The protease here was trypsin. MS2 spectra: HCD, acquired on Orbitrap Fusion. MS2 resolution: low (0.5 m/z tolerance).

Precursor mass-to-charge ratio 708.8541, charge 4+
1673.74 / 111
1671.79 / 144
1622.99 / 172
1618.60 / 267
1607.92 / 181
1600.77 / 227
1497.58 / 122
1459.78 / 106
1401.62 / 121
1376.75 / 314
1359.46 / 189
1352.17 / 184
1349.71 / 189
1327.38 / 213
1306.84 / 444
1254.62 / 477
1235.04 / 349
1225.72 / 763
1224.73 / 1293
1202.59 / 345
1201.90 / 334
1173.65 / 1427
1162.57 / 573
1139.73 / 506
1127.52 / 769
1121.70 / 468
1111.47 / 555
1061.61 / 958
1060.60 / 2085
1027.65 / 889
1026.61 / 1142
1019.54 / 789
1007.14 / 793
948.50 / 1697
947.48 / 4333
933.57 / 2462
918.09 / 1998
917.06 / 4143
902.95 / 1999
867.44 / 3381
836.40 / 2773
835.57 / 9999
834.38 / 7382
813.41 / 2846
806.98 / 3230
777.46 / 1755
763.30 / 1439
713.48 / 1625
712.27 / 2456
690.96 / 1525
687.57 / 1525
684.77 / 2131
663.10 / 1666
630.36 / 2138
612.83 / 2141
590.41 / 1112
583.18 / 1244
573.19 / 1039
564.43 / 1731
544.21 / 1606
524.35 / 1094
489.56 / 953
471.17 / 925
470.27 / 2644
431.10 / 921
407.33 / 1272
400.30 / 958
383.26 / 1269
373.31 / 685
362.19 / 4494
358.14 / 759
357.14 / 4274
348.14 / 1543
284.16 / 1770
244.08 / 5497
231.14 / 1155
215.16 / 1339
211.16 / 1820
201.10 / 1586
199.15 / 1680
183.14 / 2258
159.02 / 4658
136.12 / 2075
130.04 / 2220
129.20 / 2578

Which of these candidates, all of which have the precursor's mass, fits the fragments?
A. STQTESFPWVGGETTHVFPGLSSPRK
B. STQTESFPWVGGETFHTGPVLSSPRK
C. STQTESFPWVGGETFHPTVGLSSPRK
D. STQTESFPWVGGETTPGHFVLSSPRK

D, namely STQTESFPWVGGETTPGHFVLSSPRK. b and y ions that find a matching peak: 15 for A, 14 for B, 13 for C and 18 for D.

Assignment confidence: 99%
Peak assignments:
835.57: y16^2
244.08: y4^2
159.02: immonium W
806.98: y15^2
129.20: y1-H2O
933.57: y8
612.83: y11^2
684.77: y19^3
564.43: y10^2
687.57: y6
763.30: b7-H2O
1173.65: b22^2
1224.73: y11
383.26: y3-NH3
1026.61: y19^2
590.41: y17^3
400.30: y3
1127.52: y10
1225.72: y11 isotope
1202.59: b11-H2O